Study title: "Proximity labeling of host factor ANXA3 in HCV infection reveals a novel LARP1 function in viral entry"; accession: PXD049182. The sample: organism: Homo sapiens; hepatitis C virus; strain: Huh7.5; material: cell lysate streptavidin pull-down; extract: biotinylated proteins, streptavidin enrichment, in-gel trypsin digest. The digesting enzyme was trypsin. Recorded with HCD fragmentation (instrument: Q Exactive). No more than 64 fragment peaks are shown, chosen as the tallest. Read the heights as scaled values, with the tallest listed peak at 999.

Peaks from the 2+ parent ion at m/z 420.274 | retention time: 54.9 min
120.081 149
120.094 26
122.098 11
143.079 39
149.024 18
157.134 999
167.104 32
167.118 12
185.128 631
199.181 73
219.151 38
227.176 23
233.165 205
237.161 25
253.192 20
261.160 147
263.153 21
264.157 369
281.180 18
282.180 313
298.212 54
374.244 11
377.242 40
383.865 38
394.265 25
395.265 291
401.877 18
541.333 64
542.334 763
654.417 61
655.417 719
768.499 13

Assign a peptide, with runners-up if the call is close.
ALLFIPR[+10.0083]
Estimated confidence: fairly confident, 95%

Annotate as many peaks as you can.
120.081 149 imm. F
120.094 26 n/a
122.098 11 n/a
143.079 39 n/a
149.024 18 n/a
157.134 999 a2+
167.104 32 n/a
167.118 12 b2-H2O+
185.128 631 b2+
199.181 73 int. LL-CO
219.151 38 n/a
227.176 23 int. LL
233.165 205 int. LF-CO
237.161 25 n/a
253.192 20 n/a
261.160 147 int. LF
263.153 21 n/a
264.157 369 n/a
281.180 18 n/a
282.180 313 y2+
298.212 54 b3+
374.244 11 int. LLF
377.242 40 n/a
383.865 38 n/a
394.265 25 n/a
395.265 291 y3+
401.877 18 n/a
541.333 64 n/a
542.334 763 y4+
654.417 61 n/a
655.417 719 b6+
768.499 13 y6+